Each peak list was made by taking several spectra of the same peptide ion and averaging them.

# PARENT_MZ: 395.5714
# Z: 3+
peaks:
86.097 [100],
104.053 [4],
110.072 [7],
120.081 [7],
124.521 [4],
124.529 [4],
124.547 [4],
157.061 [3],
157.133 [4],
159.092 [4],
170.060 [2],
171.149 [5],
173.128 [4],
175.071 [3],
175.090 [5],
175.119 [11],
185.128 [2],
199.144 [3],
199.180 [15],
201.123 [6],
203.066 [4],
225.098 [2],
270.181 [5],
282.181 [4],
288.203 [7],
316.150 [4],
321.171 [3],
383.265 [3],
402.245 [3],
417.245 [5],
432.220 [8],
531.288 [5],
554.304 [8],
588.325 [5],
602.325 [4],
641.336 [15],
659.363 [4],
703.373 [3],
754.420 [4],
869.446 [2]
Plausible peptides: {"VVAIVTAVQER": "99%"}
PTMs: none
Molecular formula: C52H93N15O16
Share of listed intensity explained: 55%
Bond coverage: 8 of 10
Protein match: Glutamate racemase (murI, P22634)
Protein's organism: Escherichia coli
Residues whose order the peaks leave open: Q9-E10
Ion assignments: 175.119 [y1], 432.220 [y3], 531.288 [y4], 602.325 [y5], 703.373 [y6], 199.144 [b2], 270.181 [b3], 383.265 [b4], 171.149 [a2], 157.133 [internal-AI-CO], 173.128 [internal-VT-CO], 185.128 [internal-AI], 201.123 [internal-VT], 86.097 [imm. L/I]

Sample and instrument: The analysed material came from Escherichia coli. Peptide fragmentation: HCD.